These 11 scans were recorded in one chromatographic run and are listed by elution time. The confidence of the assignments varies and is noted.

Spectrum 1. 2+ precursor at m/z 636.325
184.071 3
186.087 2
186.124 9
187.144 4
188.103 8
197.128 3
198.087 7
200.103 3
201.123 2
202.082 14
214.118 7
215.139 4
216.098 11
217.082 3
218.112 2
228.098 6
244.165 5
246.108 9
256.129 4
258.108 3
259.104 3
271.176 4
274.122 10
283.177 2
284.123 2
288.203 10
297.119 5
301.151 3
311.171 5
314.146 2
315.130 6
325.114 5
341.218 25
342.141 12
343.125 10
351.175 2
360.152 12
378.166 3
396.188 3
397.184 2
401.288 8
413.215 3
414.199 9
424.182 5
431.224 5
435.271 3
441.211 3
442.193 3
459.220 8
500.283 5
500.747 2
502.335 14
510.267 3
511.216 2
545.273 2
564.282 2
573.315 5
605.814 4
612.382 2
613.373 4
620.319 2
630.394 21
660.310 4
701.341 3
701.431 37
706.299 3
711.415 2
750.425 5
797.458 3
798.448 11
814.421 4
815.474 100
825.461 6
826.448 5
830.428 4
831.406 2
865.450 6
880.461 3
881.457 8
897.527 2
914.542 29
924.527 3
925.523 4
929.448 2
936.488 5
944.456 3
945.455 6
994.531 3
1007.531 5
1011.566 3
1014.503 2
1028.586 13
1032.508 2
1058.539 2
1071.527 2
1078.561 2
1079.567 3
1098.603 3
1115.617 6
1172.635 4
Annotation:
- y2, 244.165
- y3, 341.218
- y5, 545.273
- b2, 216.098
- b2-H2O, 198.087
- b3-H2O, 311.171
- a2, 188.103
Candidate: NTINGLNGM(ox)PPK [0.90]
Modifications: oxidation on M9

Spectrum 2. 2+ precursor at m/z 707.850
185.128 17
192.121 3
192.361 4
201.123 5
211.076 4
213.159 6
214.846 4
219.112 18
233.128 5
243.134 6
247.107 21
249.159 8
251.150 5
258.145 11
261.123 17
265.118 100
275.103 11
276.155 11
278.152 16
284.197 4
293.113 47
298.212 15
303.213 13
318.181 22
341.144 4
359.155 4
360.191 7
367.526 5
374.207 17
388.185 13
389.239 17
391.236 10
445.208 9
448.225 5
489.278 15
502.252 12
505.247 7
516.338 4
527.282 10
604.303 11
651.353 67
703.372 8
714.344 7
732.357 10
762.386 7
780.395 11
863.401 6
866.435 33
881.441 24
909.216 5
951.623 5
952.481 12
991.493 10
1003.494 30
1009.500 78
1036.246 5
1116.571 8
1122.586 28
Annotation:
- y2, 278.152
- y3, 391.236
- y5, 651.353
- y6, 780.395
- y7, 881.441
- y8, 952.481
- y9, 1009.500
- y10, 1122.586
- b2, 293.113
- y3-NH3, 374.207
- y6-H2O, 762.386
- y9-H2O, 991.493
- b2-H2O, 275.103
- b3-H2O, 388.185
- b4-H2O, 445.208
- a2, 265.118
- int. PY-CO, 233.128
- int. PY, 261.123
- int. GATE, 359.155
- int. PYLM, 505.247
Candidate: EYIGATEPYLMK [0.99]
Modifications: none

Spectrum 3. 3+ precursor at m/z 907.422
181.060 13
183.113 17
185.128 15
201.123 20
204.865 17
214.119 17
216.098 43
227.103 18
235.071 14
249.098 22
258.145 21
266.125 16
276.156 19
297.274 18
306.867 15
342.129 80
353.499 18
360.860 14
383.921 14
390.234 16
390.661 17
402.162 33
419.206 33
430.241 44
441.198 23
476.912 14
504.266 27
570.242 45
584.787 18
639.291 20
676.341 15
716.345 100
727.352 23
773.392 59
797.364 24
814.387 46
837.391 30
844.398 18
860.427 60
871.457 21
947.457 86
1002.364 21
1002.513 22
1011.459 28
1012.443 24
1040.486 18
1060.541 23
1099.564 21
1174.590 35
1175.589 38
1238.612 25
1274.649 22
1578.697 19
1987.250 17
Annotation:
- y3, 419.206
- y5, 639.291
- y7, 837.391
- y9, 1011.459
- b2, 266.125
- b6, 727.352
- b7, 814.387
- b9, 1040.486
- y6-CH4SO, 676.341
- y7-CH4SO, 773.392
- y8-CH4SO, 860.427
- y9-CH4SO, 947.457
- y10-CH4SO, 1060.541
- y11-CH4SO, 1174.590
- b2-NH3, 249.098
- b7-NH3, 797.364
- y11-CH4SO+i, 1175.589
Candidate: QHYINASPEDVEVNLSSPTGYPM(ox)R [0.90]
Modifications: oxidation on M23
Probable second peptide in the scan: SQADIDKLIDPDIDEK [z=2] - b2 216.098, y2 276.156, b4 402.162, y4 504.266, y6 716.345, b8 871.457, b10 1099.564

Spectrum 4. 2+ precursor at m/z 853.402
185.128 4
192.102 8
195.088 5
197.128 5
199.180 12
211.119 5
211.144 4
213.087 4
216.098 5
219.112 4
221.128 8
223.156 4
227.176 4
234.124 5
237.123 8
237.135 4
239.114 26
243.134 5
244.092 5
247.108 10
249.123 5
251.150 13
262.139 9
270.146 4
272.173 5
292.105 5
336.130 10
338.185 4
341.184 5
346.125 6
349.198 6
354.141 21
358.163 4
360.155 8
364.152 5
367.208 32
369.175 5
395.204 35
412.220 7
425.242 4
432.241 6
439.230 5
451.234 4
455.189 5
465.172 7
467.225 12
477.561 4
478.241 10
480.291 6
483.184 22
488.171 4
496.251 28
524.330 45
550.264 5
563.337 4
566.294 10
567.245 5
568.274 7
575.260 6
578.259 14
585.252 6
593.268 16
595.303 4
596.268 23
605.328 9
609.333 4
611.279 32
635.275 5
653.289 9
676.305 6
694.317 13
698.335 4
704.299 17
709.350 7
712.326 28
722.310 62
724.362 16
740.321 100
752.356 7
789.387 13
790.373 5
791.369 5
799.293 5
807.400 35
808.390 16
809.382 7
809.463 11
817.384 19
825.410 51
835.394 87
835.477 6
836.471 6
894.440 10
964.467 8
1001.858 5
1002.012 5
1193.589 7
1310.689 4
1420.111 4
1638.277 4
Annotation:
- y3, 467.225
- y6, 724.362
- b3, 354.141
- b3-H2O, 336.130
Candidate: ESHDSELLAGISYER [0.60]

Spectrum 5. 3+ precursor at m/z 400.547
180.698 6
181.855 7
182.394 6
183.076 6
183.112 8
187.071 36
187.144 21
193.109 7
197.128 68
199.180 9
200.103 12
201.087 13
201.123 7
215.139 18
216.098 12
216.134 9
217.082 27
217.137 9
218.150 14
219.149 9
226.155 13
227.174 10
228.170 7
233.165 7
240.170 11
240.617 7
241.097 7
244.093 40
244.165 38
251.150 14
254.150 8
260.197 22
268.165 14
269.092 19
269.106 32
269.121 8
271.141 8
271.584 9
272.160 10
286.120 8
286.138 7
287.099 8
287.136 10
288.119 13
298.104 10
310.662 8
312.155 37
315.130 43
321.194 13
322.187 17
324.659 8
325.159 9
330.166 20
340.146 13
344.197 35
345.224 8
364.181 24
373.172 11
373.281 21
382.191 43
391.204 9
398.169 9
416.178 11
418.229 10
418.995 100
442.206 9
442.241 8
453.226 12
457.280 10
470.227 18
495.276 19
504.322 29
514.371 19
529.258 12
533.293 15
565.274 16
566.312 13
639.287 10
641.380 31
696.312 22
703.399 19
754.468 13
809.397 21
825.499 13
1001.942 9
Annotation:
- y2, 260.197
- y3, 373.281
- y3^2, 187.144
- y4, 504.322
- y5, 641.380
- y5^2, 321.194
- y6, 754.468
- y7, 825.499
- b7, 696.312
Candidate: MGGEAIHMLLK [0.90]
Modifications: none

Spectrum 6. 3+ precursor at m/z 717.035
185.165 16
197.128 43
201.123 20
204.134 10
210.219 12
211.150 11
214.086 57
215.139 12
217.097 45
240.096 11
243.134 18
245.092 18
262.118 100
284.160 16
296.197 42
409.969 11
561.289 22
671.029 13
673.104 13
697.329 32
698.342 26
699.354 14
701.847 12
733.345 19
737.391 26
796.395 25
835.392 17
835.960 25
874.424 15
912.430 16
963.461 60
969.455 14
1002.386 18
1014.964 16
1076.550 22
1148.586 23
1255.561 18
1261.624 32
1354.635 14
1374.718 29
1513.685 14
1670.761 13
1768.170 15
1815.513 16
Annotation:
- y5, 561.289
- y6, 698.342
- y7, 835.392
- y9, 963.461
- y10, 1076.550
- y12, 1261.624
- y13, 1374.718
- y14^2, 737.391
- b2, 262.118
- b2-NH3, 245.092
- int. SPV, 284.160
- int. PVV, 296.197
Candidate: FNMSPVVLNAIGAHHGEVEK [0.90]
Modifications: none

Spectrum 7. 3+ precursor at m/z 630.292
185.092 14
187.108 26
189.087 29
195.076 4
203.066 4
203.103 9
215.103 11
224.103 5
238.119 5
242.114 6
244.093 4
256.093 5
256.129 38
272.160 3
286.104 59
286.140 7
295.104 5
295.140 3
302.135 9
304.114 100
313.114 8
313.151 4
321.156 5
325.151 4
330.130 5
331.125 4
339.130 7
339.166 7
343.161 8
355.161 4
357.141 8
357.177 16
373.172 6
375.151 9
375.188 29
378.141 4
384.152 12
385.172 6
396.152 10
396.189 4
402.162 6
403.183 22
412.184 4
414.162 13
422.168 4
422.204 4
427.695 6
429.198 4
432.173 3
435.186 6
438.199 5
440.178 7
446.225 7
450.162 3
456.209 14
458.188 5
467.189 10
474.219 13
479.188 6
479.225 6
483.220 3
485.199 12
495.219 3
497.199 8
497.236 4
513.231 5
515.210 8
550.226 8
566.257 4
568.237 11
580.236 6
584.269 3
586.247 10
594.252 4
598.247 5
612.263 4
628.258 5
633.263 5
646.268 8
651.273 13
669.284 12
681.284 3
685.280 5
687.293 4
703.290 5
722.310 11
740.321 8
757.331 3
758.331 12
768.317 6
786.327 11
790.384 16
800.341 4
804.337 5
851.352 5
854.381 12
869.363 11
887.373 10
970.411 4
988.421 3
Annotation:
- b2, 189.087
- b4, 375.151
- b4-H2O, 357.141
Candidate: STGEAM(ox)SLAESFPEAFAK [0.60]

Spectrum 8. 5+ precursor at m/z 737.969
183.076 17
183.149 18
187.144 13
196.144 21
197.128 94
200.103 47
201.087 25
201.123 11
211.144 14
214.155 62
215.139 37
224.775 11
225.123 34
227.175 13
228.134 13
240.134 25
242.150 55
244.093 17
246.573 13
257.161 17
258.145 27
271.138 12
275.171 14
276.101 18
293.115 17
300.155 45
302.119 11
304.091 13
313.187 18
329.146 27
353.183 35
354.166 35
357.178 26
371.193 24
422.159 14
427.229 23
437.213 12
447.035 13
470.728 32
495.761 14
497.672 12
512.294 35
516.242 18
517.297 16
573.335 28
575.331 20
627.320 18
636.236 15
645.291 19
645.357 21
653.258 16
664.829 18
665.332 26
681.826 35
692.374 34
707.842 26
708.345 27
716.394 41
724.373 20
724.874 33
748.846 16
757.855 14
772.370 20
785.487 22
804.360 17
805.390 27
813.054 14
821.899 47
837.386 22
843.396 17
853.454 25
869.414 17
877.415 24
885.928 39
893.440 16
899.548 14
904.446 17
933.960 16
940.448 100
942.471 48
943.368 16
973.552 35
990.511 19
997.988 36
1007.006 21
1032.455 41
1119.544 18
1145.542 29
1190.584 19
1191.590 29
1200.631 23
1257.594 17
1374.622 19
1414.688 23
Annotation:
- y2, 275.171
- y4, 517.297
- y5, 645.357
- y6, 716.394
- y7, 853.454
- y7^2, 427.229
- y8, 990.511
- y8^2, 495.761
- y9, 1119.544
- y10, 1190.584
- y12, 1414.688
- y12^2, 707.842
- y14^2, 821.899
- y15^2, 885.928
- y16^2, 942.471
- b2, 242.150
- b3, 371.193
- y2-H2O, 257.161
- y2-NH3, 258.145
- y15-NH3^2, 877.415
- y16-NH3^2, 933.960
- y17-NH3^2, 997.988
- b2-NH3, 225.123
- b3-H2O, 353.183
- b3-NH3, 354.166
- b4-H2O, 516.242
- b5-H2O, 645.291
- b8-NH3, 1032.455
- b9-NH3, 1145.542
- b13-H2O^2, 772.370
- a2, 214.155
- int. AQA, 271.138
- int. IAQ, 313.187
- int. QAE, 329.146
- int. LQD, 357.178
- y12^2+i, 708.345
Candidate: QIEYEEKEIAQAEIQLQDISHAEHHAQELQK [0.90]
Modifications: none
Probable second peptide in the scan: LGELFEETDRTWM(ox)AGM(ox)LPTDDHLSR [z=4] - b3 300.155, y4 512.294, y5 627.320, y7 843.396, y8 940.448, y11 1257.594

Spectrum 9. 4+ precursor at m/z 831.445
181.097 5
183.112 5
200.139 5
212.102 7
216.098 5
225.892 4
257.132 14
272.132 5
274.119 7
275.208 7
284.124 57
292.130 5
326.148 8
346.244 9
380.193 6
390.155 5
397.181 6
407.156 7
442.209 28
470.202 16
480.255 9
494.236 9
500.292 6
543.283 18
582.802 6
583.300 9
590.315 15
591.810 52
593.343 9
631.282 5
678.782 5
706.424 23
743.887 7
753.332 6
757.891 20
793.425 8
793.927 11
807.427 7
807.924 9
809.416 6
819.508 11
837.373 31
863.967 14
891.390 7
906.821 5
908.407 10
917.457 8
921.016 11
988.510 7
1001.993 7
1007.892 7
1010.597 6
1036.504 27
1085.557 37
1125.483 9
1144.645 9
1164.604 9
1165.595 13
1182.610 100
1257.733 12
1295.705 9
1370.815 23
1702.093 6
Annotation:
- y2, 275.208
- y3, 346.244
- y5, 590.315
- y9, 988.510
- y10, 1085.557
- y10^2, 543.283
- y11, 1182.610
- y11^2, 591.810
- y12, 1295.705
- y11-H2O, 1164.604
- y11-NH3, 1165.595
- y11-H2O^2, 582.802
- y11-NH3^2, 583.300
- b7-H2O, 753.332
- int. PAD, 284.124
- int. PNN, 326.148
- int. PPAN, 380.193
- int. PANN, 397.181
- int. PADW, 470.202
- int. KDHV, 480.255
- int. PPANN, 494.236
Candidate: VAMPADWPNNLLIKDHVIIPPANNVEDAKK [0.90]
Modifications: none

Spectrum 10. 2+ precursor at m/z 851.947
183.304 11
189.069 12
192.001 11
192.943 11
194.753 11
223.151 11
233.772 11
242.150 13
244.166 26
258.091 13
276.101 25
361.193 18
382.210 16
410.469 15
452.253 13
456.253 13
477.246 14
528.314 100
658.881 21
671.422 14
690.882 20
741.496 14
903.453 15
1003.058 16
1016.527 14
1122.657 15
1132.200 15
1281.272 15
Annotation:
- y5, 528.314
- y8, 903.453
- b2, 189.069
- b3, 276.101
- y11-CH4SO, 1122.657
- b3-H2O, 258.091
- int. PGLN, 382.210
Candidate: MGSIQGLIEM(ox)VPGLNK [0.90]
Modifications: oxidation on M10

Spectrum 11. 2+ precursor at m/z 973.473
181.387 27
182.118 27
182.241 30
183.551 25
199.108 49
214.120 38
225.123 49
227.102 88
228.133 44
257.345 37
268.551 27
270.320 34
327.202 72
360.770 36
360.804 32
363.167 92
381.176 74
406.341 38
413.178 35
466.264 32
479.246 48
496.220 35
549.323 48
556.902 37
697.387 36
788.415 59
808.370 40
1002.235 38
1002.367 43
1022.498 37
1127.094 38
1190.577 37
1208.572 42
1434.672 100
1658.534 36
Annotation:
- y5, 479.246
- y8, 808.370
- y10, 1022.498
- y11, 1208.572
- y13, 1434.672
- b2, 225.123
- y11-H2O, 1190.577
- b4-H2O, 381.176
Candidate: (pyro)-QLSSLPEWTLVDDSGTSK [0.90]
Modifications: cyclisation to pyroglutamate on the N-terminus

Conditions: The sample derives from Chlorobaculum tepidum TLS. Experimental condition: material: whole cell lysate; time: 40 hours post incubation. Proteins were subjected to digestion with trypsin. Fragmentation: HCD.